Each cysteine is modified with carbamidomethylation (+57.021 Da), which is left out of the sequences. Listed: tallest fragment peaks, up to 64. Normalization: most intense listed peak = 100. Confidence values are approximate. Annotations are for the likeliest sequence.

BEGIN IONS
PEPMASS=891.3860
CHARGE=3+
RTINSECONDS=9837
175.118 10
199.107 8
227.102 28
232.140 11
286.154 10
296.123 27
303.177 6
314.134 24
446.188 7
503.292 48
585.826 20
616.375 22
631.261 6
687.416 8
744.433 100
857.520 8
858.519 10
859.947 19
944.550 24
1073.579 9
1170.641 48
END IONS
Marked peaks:
175.118: y1
199.107: int EP-CO
227.102: int EP
232.140: y2
286.154: b2
296.123: int PES-H2O
303.177: y3
314.134: int PES
446.188: b3
503.292: y5
585.826: y12++
616.375: y6
687.416: y7
744.433: y8
857.520: y9
944.550: y10
1170.641: y12
ID: VWCFM[Oxidation]GDGECDEPESLGAISLAGR, 99%
Modifications: oxidation on M5 | Calculated monoisotopic mass: 2671.1353 Da | Precursor error: +0.3 ppm | Protein match: Pyruvate dehydrogenase E1 component (aceE, Q59637) | Observed mass: 2671.136 Da | Residues whose order the peaks leave open: V1-W2, F4-E12, P13-E14, S20-L21

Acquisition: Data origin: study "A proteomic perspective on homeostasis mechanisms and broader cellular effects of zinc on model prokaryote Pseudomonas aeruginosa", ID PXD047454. Sample: Pseudomonas aeruginosa PAO1. Proteomic study of how zinc availability affects Pseudomonas aeruginosa, comparing cultures grown in M9 minimal medium with or without 14.2 µM added Zn2+. Strain MPAO1 and a cntM knockout unable to make the zinc-complexing metabolite pseudopaline were used, with biological triplicates analysed by both DDA and DIA. Sample conditions: material: cells; medium: M9 minimal medium; time: 16 h (mid-log phase). The enzyme used for digestion was trypsin. Analysis was carried out on Q Exactive.